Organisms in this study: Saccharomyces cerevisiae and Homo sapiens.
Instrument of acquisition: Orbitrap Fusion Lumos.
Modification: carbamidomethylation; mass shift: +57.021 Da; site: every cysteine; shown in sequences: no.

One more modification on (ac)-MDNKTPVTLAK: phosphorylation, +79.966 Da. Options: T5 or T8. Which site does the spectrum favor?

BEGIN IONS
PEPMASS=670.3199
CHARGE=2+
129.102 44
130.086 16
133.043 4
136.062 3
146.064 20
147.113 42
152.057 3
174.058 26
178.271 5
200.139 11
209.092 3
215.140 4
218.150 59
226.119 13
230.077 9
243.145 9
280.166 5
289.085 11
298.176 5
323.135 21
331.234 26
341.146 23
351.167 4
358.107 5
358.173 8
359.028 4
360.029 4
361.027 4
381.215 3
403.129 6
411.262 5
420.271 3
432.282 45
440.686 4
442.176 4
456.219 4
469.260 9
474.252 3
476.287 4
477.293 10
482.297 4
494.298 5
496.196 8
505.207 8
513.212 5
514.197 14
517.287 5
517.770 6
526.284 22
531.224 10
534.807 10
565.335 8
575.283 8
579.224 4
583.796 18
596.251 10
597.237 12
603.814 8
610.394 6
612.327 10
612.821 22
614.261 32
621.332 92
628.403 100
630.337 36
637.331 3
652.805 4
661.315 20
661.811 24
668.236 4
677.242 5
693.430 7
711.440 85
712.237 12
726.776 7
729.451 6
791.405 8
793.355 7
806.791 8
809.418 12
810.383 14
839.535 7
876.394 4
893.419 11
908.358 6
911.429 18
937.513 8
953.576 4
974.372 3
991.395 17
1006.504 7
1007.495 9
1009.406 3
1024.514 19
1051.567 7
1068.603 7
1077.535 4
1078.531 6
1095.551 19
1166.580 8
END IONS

Evidence: y4 at 432.282, y6 at 628.403 and b5 at 712.237. Fits T5. Does not fit T8. Assigned site T5: (ac)-MDNKT(ph)PVTLAK.

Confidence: firm, 99%
Interpreted peaks: 147.113 y1 +K, 218.150 y2 +A, 331.234 y3 +L, 432.282 y4 +T, 628.403 y6 +PV, 809.418 y7 +T(ph), 937.513 y8 +K, 469.260 y8++, 526.284 y9++ +N, 1166.580 y10 +D, 583.796 y10++, 174.058 b1 +(ac)-M, 289.085 b2 +D, 403.129 b3 +N, 531.224 b4 +K, 712.237 b5 +T(ph), 908.358 b7 +PV, 1009.406 b8 +T, 505.207 b8++, 129.102 y1-H2O, 130.086 y1-NH3, 200.139 y2-H2O, 610.394 y6-H2O, 711.440 y7-H3PO4, 791.405 y7-H2O, 839.535 y8-H3PO4, 420.271 y8-H3PO4++, 953.576 y9-H3PO4, 477.293 y9-H3PO4++, 517.770 y9-NH3++, 1068.603 y10-H3PO4, 534.807 y10-H3PO4++, 575.283 y10-NH3++, 513.212 b4-H2O, 514.197 b4-NH3, 614.261 b5-H3PO4, 810.383 b7-H3PO4, 911.429 b8-H3PO4, 991.395 b8-H2O, 456.219 b8-H3PO4++, 1024.514 b9-H3PO4, 1095.551 b10-H3PO4, 146.064 a1, 621.332 precursor-H3PO4++, 661.315 precursor-H2O++, 661.811 precursor-NH3++, 215.140 internal-TL, 230.077 internal-DN, 243.145 internal-NK, 280.166 internal-PVT-H2O, 298.176 internal-PVT, 358.173 internal-DNK, 411.262 internal-PVTL, 482.297 internal-PVTLA